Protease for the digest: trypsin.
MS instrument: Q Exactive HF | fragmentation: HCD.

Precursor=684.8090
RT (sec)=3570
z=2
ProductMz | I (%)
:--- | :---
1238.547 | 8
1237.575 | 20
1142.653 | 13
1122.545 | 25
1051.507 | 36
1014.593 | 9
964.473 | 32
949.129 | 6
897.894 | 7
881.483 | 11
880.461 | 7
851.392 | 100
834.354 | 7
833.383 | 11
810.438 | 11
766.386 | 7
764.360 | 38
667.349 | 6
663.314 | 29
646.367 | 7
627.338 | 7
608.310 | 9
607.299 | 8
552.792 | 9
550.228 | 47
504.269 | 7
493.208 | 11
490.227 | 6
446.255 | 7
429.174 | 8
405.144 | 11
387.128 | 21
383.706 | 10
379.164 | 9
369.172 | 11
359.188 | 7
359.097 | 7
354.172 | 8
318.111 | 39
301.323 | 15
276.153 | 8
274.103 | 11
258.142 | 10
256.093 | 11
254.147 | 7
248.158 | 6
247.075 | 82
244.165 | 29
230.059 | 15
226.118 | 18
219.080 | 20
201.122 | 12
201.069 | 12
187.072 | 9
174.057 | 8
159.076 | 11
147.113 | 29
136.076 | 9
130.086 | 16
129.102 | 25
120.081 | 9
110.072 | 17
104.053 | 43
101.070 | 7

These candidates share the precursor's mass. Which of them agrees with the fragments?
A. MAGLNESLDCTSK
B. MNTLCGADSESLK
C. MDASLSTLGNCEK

It is C, MDASLSTLGNCEK. Matched b and y ion counts: 2 for A, 2 for B and 15 for C.

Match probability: 99%
What each peak is:
104.053: immonium M
129.102: y1-H2O
130.086: y1-NH3
147.113: y1
159.076: int. AS
187.072: int. DA
201.122: int. SL
219.080: a2
247.075: b2
256.093: int. DAS-H2O
258.142: y2-H2O
274.103: int. DAS
276.153: y2
318.111: b3
379.164: y3
387.128: b4-H2O
405.144: b4
493.208: y4
550.228: y5
663.314: y6
764.360: y7
833.383: y8-H2O
851.392: y8
964.473: y9
1051.507: y10
1122.545: y11
1237.575: y12